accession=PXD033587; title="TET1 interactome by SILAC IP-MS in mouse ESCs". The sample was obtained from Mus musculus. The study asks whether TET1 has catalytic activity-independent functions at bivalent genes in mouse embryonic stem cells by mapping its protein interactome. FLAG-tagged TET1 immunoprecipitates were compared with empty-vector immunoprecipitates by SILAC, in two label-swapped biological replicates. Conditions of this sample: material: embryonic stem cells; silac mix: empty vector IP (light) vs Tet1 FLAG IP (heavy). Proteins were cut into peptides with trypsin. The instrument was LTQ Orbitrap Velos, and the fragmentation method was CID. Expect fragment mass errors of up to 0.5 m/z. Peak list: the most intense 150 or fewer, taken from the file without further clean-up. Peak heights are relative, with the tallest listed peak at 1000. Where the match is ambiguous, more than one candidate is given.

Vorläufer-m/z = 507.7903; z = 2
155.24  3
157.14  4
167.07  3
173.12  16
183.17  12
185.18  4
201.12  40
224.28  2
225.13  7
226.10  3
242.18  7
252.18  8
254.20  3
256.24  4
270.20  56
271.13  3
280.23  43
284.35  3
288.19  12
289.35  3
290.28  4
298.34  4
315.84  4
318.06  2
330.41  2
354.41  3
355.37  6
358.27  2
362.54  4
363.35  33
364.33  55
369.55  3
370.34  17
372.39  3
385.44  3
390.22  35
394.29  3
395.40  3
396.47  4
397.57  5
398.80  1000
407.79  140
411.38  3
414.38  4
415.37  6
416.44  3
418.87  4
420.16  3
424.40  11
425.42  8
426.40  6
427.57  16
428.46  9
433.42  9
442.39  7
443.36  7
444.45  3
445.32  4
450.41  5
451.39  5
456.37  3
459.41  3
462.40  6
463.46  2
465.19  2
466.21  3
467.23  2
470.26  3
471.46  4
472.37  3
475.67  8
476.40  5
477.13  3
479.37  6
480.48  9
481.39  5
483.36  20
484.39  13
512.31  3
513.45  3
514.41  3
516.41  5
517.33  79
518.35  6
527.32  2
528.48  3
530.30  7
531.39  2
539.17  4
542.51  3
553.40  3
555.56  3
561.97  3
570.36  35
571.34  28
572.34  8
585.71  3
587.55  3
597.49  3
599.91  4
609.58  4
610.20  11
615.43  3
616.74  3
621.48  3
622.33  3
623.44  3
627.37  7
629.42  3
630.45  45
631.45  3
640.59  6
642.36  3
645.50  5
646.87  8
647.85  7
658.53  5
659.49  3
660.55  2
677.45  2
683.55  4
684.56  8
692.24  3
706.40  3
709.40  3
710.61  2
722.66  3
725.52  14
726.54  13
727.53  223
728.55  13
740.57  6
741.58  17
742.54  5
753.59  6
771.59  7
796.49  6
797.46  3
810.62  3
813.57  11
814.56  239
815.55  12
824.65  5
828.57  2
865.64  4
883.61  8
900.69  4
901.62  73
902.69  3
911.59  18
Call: ISSPLFNTK(+8.01)
Match probability: 99%
Chemical formula: C40[13C]6H75N9[15N]2O14; Calculated monoisotopic mass: 1013.5637 Da; Explained intensity: 70%; Cleavages seen: 5 of 8; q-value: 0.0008; Source protein: UDP-N-acetylglucosamine--peptide N-acetylglucosaminyltransferase 110 kDa subunit (Ogt, Q8CGY8); Position in protein: 1002-1010; Taxon: Mus musculus; Observed mass: 1013.566 Da
Fragment assignments:
201.12	b2
270.20	b3-H2O
364.33	y6++
398.80	y7-H2O++
407.79	y7++
517.33	y4
518.35	y4 M+1
630.45	y5
631.45	y5 M+1
727.53	y6
728.55	y6 M+1
814.56	y7
815.55	y7 M+1
901.62	y8
902.69	y8 M+1